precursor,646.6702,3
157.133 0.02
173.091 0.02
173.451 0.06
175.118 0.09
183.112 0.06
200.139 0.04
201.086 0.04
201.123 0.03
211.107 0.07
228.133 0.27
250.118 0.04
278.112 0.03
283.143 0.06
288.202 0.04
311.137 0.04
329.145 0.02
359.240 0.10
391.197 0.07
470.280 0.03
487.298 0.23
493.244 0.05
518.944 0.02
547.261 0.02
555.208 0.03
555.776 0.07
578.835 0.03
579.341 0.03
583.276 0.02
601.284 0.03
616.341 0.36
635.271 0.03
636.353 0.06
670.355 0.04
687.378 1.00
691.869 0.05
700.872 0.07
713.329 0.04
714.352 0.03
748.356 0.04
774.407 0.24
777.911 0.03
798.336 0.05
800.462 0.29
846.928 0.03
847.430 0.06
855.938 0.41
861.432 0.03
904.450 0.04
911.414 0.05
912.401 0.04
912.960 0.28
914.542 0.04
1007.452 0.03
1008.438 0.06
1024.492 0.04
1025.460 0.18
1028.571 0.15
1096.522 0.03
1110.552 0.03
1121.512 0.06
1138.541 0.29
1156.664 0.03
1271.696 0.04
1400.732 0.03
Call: INYFEDKDLIAEQALR (confident, 99%)
Mods: none | Formula: C87H136N22O28 | Precursor error: -0.3 ppm | Bond coverage: 15 of 15 | Protein match: Tryptophan--tRNA ligase (trpS, A0A3E2VHY5) | Residues: 343-358 | Organism: Enterocloster citroniae | Precursor neutral mass: 1936.989 Da | Order taken from the database: none
Peak assignments:
y6 687.378
y14++ 855.938
y5 616.341
y7 800.462
b9 1138.541
y15++ 912.960
b2 228.133
y13++ 774.407
y4 487.298
b8 1025.460
y9 1028.571
y3 359.240
y1 175.118
b3 391.197
y12++ 700.872
b2-NH3 211.107
b9-NH3 1121.512
b8-NH3 1008.438
y14-NH3++ 847.430
y11++ 636.353
YF-CO internal 283.143
y12-H2O++ 691.869
y2 288.202
YF internal 311.137
y15-NH3++ 904.450
y11 1271.696
a2 200.139
y6-NH3 670.355
NY-CO internal 250.118
AE internal 201.086
YFED internal 555.208
y12 1400.732
a9 1110.552
y14-H2O++ 846.928
NY internal 278.112
y10 1156.664
y10++ 13C 579.341
b8-H2O 1007.452
y10++ 578.835
AE-CO internal 173.091
AEQ internal 329.145

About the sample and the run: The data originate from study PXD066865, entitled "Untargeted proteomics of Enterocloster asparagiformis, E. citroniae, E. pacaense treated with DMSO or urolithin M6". The sample: material: cell lysate; treatment: vehicle (DMSO); time: 4 h. Enzyme used for proteolysis: trypsin. Measurements were performed with Orbitrap Fusion as the instrument.